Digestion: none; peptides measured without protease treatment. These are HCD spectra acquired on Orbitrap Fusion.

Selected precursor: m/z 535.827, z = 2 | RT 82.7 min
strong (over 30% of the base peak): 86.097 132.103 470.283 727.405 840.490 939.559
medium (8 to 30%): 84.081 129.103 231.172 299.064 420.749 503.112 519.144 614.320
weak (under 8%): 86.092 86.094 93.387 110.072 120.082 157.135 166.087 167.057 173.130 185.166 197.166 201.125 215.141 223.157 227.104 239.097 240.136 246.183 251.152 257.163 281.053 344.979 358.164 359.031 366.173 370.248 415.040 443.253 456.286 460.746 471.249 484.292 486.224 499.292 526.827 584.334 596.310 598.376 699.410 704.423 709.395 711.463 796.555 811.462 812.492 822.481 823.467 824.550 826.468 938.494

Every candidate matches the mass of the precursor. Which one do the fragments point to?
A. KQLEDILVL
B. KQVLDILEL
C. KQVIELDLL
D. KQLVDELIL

A, which is KQLEDILVL.

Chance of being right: 99%
Ion assignments: [(84.081, "immonium K-17"), (86.097, "immonium L/I"), (132.103, "y1"), (231.172, "y2"), (240.136, "b2-17"), (257.163, "b2"), (358.164, "internal LED"), (370.248, "b3"), (420.749, "b7^2"), (470.283, "b8^2"), (471.249, "internal LEDI"), (486.224, "internal QLED"), (499.292, "b4"), (526.827, "precursor-18^2"), (596.310, "b5-18"), (614.320, "b5"), (699.410, "a6"), (709.395, "b6-18"), (727.405, "b6"), (812.492, "a7"), (822.481, "b7-18"), (823.467, "b7-17"), (840.490, "b7"), (939.559, "b8")]